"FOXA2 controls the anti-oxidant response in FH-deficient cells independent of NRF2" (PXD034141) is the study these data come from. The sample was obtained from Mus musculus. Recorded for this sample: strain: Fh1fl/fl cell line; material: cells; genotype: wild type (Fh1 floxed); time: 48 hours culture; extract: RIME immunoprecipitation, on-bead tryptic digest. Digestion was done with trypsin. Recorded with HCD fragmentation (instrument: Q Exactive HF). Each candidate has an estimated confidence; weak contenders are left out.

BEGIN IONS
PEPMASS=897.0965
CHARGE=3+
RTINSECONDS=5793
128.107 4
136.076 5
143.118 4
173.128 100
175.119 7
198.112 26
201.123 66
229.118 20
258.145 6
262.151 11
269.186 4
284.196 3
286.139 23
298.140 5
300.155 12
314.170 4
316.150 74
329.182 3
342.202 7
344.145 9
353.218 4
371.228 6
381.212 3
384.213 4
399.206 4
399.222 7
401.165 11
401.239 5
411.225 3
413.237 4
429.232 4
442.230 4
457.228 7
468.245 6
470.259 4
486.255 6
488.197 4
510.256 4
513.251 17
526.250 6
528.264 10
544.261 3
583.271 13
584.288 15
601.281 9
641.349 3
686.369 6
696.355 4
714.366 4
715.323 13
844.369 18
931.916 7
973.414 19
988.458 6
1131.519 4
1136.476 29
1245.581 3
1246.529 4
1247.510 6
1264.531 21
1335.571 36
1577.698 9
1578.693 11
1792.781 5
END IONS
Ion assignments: {"a2": 173.128, "b3": 316.150, "b2": 201.123, "y11": 1335.571, "y9": 1136.476, "internal LDG": 286.139, "y10": 1264.531, "internal LD": 229.118, "y8": 973.414, "y7": 844.369, "y4": 513.251, "y5": 584.288, "y6": 715.323, "b6-H2O": 583.271, "internal IAD": 300.155, "y2": 262.151, "y12 isotope": 1578.693, "internal DLDG": 401.165, "internal ADVK[+114.0317]": 528.264, "y12": 1577.698, "b6": 601.281, "internal DLD": 344.145, "internal LDGI": 399.222, "y1": 175.119, "internal VK[+114.0317]": 342.202, "y15++": 931.916, "internal DVK[+114.0317]": 457.228, "y10-NH3": 1247.510, "y16++": 988.458, "b5-H2O": 526.250, "a7": 686.369, "b3-H2O": 298.140, "a4": 401.239, "Y immonium": 136.076, "internal VK[+114.0317]A": 413.237, "internal K[+114.0317]A": 314.170, "y3": 399.206, "b4": 429.232, "b7": 714.366, "y10-H2O": 1246.529, "internal K[+114.0317]AQ": 442.230, "b7-H2O": 696.355, "b4-H2O": 411.225, "b5": 544.261, "internal GII": 284.196}
Best hit: SLDLDGIIADVK[+114.0317]AQYEEMANHSR
Confidence: 90%
Could also be: none
Molecular formula: C114H181N31O42S; Monoisotopic mass: 2688.2701 Da; Precursor mass error: -0.9 ppm; Precursor neutral mass: 2688.268 Da